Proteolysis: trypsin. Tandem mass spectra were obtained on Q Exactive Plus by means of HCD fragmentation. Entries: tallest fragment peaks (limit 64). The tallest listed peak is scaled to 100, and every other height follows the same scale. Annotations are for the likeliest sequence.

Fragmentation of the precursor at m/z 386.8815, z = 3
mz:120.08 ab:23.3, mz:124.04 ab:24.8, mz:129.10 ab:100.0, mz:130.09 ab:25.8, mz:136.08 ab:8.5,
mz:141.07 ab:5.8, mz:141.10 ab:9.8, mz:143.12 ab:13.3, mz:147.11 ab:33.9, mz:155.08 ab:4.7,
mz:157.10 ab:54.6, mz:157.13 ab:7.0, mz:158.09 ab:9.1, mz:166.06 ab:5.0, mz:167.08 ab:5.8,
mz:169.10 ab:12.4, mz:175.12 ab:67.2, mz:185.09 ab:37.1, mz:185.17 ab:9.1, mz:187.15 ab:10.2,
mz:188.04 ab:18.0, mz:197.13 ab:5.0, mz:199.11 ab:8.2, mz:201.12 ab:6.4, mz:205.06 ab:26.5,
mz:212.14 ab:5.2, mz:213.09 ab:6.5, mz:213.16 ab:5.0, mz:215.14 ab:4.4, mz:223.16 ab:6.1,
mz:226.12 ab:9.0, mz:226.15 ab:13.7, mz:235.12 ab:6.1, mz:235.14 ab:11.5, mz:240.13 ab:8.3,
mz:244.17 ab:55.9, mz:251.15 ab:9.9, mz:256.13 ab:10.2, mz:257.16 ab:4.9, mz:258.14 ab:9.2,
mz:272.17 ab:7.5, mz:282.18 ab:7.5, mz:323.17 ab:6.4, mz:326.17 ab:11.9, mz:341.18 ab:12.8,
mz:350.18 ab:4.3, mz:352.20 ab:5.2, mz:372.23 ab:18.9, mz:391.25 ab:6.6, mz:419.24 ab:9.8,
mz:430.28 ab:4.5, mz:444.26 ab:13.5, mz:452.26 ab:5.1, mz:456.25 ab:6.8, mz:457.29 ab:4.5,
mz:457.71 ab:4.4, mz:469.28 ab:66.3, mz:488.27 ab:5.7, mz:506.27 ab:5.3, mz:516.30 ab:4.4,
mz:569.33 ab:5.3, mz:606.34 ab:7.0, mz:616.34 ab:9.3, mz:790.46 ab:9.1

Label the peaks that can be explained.
147.11 (y1); 372.23 (y3); 469.28 (y4); 235.14 (y4²⁺); 606.34 (y5); 790.46 (y7); 444.26 (y8²⁺); 185.09 (b2); 129.10 (y1-H2O); 130.09 (y1-NH3); 257.16 (y2-H2O); 258.14 (y2-NH3); 452.26 (y4-NH3); 167.08 (b2-H2O); 157.10 (a2); 256.13 (int SPA); 282.18 (int PAL); 323.17 (int PPQ); 419.24 (int PALH)

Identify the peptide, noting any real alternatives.
1. SPSPALHPPQK (almost certain, 99%)

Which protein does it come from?
3'-5' RNA helicase YTHDC2 (YTHDC2, Q9H6S0), residues 1221 to 1231.